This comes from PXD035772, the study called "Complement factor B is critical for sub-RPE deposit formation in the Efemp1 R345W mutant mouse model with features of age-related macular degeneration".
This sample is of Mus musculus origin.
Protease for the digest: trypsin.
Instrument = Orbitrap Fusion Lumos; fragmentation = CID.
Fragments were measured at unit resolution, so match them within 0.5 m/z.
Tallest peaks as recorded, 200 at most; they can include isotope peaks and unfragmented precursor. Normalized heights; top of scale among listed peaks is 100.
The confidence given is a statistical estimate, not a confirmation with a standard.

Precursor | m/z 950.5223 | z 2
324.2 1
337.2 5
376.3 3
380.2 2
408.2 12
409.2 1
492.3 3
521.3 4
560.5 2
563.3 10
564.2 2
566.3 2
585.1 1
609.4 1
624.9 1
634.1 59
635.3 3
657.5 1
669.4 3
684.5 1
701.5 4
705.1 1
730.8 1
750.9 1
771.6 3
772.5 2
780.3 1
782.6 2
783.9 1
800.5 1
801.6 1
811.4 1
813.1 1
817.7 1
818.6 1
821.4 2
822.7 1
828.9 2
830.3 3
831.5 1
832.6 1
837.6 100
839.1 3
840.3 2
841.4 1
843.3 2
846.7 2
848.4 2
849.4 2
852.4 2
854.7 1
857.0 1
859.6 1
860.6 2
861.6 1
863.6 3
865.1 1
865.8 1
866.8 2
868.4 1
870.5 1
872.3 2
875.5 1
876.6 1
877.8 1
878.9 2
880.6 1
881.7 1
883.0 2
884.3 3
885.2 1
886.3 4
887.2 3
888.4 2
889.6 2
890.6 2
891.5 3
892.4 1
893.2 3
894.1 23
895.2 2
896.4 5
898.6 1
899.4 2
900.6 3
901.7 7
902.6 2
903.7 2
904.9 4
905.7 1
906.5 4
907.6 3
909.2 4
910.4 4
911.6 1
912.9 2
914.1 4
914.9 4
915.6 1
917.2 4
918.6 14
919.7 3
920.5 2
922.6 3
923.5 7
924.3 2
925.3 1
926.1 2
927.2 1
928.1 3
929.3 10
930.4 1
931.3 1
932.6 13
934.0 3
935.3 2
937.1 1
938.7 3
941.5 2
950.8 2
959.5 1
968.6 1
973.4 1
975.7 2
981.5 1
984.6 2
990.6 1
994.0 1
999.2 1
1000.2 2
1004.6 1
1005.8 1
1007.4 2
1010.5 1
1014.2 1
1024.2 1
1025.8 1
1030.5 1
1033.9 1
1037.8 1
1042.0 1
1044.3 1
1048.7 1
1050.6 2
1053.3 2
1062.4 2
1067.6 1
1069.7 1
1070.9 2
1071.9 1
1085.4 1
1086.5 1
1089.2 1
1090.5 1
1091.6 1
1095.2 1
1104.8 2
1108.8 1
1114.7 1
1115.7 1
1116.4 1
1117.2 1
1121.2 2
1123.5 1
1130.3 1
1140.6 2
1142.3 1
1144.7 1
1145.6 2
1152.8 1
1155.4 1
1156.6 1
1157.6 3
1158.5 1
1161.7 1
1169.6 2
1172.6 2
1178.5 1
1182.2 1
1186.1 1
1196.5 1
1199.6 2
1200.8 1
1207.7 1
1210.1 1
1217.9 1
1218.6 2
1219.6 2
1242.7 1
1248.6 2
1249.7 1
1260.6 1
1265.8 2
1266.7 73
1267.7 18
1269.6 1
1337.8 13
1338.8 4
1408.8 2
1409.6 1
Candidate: [+42.0106]-ALPPAAAPPGANEPLDK[+229.1629], 99%
PTMs: acetylation on the N-terminus and a TMT 6/10/11-plex tag on K17
Chemical formula: C83[13C]4H139N20[15N]O26
Share of listed intensity explained: 47%
Backbone bonds with an ion: 7 of 16
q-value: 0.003
Stretches of unproven order: P3-A5, P8-E13, P14-D16
Peak annotations: y1 = 376.3, b5 = 492.3, b6 = 563.3, b6 iso1 = 564.2, y10++ = 634.1, y11++ = 669.4, y4 = 701.5, y15++ = 837.6, y16++ = 894.1, b11-H2O = 938.7, b13 = 1199.6, b13 iso1 = 1200.8, y10 = 1266.7, y10 iso1 = 1267.7, y11 = 1337.8, y11 iso1 = 1338.8, y12 = 1408.8, y12 iso1 = 1409.6